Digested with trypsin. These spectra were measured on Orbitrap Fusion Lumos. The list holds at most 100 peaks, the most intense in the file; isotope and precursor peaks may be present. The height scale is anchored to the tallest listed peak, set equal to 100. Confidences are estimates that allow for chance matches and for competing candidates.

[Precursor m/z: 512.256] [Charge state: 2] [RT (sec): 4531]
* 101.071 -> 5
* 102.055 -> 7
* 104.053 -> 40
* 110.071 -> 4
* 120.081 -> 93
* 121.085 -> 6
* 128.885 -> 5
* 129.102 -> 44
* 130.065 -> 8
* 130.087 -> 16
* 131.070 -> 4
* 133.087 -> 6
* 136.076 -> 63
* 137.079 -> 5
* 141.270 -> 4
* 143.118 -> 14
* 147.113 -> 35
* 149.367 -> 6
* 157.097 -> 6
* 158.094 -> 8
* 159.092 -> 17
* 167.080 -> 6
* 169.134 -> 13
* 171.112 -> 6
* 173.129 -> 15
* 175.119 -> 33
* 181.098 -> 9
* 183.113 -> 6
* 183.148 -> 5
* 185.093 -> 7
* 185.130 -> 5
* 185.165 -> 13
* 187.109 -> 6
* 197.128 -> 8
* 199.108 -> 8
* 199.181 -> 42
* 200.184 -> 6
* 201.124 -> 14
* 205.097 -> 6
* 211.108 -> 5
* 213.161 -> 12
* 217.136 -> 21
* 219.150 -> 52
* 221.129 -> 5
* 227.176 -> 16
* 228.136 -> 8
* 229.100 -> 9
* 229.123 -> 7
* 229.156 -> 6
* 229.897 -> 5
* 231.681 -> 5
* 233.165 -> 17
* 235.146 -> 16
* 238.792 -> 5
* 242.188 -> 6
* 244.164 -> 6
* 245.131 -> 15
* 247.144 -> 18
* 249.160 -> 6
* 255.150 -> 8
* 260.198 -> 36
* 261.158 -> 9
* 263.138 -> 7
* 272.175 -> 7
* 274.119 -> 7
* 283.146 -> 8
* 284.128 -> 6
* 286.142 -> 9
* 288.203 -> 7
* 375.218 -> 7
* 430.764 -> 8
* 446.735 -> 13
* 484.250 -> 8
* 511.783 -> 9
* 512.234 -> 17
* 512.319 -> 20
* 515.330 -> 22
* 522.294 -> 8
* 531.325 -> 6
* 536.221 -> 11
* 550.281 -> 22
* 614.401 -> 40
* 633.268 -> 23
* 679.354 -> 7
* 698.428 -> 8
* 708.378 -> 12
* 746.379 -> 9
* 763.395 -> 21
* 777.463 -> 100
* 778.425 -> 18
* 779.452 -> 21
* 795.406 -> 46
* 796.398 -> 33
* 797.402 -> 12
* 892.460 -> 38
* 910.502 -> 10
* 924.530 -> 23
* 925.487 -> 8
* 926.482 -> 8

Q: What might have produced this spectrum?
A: MPSWFDIK 99%

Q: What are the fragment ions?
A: 104.053 (imm(M)); 120.081 (imm(F)); 121.085 (imm(F) M+1); 129.102 (y1-18); 130.087 (y1-17); 147.113 (y1); 159.092 (imm(W)); 229.100 (b2); 242.188 (y2-18); 260.198 (y2); 446.735 (y7(2+)); 522.294 (y4); 633.268 (int(PSWFD)); 708.378 (y5); 795.406 (y6); 892.460 (y7)

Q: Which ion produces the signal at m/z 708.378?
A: Ion y5 is the peak at m/z 708.378: the last 5 residues (WFDIK), charge 1+.